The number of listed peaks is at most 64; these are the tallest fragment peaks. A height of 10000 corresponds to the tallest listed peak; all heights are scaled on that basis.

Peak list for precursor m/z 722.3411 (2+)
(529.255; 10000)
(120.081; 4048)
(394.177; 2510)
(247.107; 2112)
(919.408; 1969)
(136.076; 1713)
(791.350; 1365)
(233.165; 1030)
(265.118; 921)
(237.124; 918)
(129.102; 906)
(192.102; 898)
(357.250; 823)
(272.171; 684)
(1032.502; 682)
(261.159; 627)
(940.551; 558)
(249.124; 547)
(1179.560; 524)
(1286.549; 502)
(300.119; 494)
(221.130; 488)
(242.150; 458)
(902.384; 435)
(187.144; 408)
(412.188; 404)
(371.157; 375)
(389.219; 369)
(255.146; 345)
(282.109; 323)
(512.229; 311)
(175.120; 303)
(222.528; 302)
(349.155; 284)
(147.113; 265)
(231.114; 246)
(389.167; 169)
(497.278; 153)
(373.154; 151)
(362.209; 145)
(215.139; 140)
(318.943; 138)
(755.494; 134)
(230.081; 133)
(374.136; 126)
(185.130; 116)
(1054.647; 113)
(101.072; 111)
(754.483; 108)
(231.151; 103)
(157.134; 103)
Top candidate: YTFLQFDPC[+57.0215]PR (almost certain)
Mods: carbamidomethylation on C9
Calculated monoisotopic mass: 1442.6653 Da
Neutral mass: 1442.668 Da
Residues the ladder does not order: Y1-T2, F6-D7, P8-C9
Ions assigned:
(529.255; 10000) (y4)
(120.081; 4048) (imm. F)
(394.177; 2510) (b3-18)
(247.107; 2112) (b2-18)
(919.408; 1969) (y7)
(136.076; 1713) (imm. Y)
(791.350; 1365) (y6)
(233.165; 1030) (internal FL-28)
(265.118; 921) (b2)
(237.124; 918) (a2)
(129.102; 906) (unknown)
(192.102; 898) (unknown)
(357.250; 823) (unknown)
(272.171; 684) (y2)
(1032.502; 682) (y8)
(261.159; 627) (internal FL)
(940.551; 558) (unknown)
(249.124; 547) (internal TF)
(1179.560; 524) (y9)
(1286.549; 502) (unknown)
(300.119; 494) (unknown)
(221.130; 488) (internal TF-28)
(242.150; 458) (internal LQ)
(902.384; 435) (y7-17)
(187.144; 408) (unknown)
(412.188; 404) (b3)
(371.157; 375) (unknown)
(389.219; 369) (internal FLQ)
(255.146; 345) (y2-17)
(282.109; 323) (unknown)
(512.229; 311) (y4-17)
(175.120; 303) (y1)
(222.528; 302) (unknown)
(349.155; 284) (unknown)
(147.113; 265) (unknown)
(231.114; 246) (internal TF-18)
(389.167; 169) (unknown)
(497.278; 153) (unknown)
(373.154; 151) (unknown)
(362.209; 145) (internal TFL)
(215.139; 140) (unknown)
(318.943; 138) (unknown)
(755.494; 134) (unknown)
(230.081; 133) (unknown)
(374.136; 126) (unknown)
(185.130; 116) (unknown)
(1054.647; 113) (unknown)
(101.072; 111) (imm. Q)
(754.483; 108) (unknown)
(231.151; 103) (unknown)
(157.134; 103) (unknown)

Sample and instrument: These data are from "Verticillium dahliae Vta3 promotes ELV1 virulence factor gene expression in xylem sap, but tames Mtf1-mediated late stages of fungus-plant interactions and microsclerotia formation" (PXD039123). The sample was sourced from Verticillium dahliae JR2. Cleaved with trypsin. Recorded on Q Exactive HF. Note that fragments of known charge are reported as if singly charged.